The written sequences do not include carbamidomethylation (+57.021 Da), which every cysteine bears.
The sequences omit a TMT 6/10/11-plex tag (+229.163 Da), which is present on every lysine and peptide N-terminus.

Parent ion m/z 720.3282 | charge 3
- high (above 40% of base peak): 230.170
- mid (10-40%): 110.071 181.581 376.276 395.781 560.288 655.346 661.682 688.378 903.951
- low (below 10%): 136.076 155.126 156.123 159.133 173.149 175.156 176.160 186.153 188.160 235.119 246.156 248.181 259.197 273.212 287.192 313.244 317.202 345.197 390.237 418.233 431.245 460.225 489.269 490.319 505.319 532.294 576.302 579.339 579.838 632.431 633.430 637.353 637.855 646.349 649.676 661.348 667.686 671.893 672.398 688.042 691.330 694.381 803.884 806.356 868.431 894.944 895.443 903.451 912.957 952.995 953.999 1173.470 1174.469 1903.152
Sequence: GMASDDS[Phospho]S[Phospho]NDGKK (prob. 99%)
Modified residues: phosphorylation on S7 and phosphorylation on S8 | Monoisotopic mass: 2157.9623 Da | Error: +0.2 ppm | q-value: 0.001 | Source protein: TOM1-like protein, putative (PF3D7_1307700, Q8IEN8) | Position in protein: 65-77
Explained peaks:
* 230.17 = whole tag
* 259.20 = a1
* 287.19 = b1
* 376.28 = y1
* 390.24 = a2
* 395.78 = y3^2
* 418.23 = b2
* 489.27 = b3
* 576.30 = b4
* 691.33 = b5
* 806.36 = b6

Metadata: Sample origin: Plasmodium falciparum 3D7. Sample details: strain: 3D7 DiCre PP7-HA:loxP; material: schizonts (saponin-lysed parasite pellet); medium: RPMI 1640 with Albumax II in human erythrocytes; extract: SMOAC phosphopeptide enrichment, basic reversed-phase fractionation; tmt channels: vehicle (DMSO) vs rapamycin-induced PP7 disruption, 5 each; fraction: fraction 4. Digest: trypsin. Mass spectrometer Orbitrap Eclipse, fragmentation HCD.